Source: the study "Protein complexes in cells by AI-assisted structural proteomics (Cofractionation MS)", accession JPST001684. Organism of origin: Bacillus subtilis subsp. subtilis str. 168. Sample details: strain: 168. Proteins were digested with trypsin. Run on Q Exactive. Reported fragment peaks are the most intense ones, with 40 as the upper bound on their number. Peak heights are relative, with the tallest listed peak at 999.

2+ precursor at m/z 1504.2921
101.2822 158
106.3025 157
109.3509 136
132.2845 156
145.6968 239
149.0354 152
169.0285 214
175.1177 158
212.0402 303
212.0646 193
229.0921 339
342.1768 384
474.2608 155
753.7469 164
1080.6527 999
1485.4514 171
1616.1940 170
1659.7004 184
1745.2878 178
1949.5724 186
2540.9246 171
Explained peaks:
* 1080.6527 = y9+
* 342.1768 = b3+
* 229.0921 = b2+
* 212.0646 = b2-NH3+
* 175.1177 = y1+
Plausible peptides: {"NNILSQASQAM(ox)LAQANQQPQNVLQLLR": "60%", "anything else": "40%"}
Measured neutral mass: 3006.570 Da